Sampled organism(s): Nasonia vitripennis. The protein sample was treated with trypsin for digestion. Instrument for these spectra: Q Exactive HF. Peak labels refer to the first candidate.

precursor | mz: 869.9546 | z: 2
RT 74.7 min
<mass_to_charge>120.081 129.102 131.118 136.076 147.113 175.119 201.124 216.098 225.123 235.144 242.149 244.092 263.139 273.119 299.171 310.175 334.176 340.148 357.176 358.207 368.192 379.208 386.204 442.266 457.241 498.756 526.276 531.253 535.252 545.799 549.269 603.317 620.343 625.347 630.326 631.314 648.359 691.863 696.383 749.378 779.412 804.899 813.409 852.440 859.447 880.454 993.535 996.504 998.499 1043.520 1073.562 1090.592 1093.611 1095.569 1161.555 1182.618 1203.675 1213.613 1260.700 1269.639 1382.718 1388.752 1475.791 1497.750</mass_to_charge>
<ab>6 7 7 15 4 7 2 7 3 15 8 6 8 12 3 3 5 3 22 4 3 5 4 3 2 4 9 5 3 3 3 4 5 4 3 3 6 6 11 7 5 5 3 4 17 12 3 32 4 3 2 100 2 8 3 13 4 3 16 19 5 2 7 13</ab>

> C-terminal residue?
R, arginine.

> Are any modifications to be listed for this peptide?
No, none.

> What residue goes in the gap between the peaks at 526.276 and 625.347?
Gap: 99.071 | Match: valine (V) | Residue mass: 99.068

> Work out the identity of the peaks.
175.12 y1
379.21 y3
526.28 y4
625.35 y5
696.38 y6
859.45 y7
996.50 y8
498.76 y8++
1095.57 y9
1269.64 y11
1382.72 y12
691.86 y12++
1497.75 y13
749.38 y13++
813.41 y14++
242.15 b2
357.18 b3
880.45 b8
1043.52 b9
1213.61 b11
804.90 y14-NH3++
225.12 b2-NH3
340.15 b3-NH3
549.27 b10-NH3++
201.12 LS internal
216.10 QD-CO internal
244.09 QD internal
334.18 YAV internal
120.08 imm(F)
136.08 imm(Y)

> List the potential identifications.
LQDLSSVHYAVFGFR
Match confidence: fairly high

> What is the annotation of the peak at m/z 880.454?
The annotation at m/z 880.454 is b8, which stands for the first 8 residues (LQDLSSVH), charge 1+.

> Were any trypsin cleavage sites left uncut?
No, none.

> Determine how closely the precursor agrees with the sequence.
The error is +6.2 ppm relative to the theoretical m/z of 869.9492.

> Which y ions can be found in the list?
y1, y3, y4, y5, y6, y7, y8, y9, y11, y12, y13 and y14.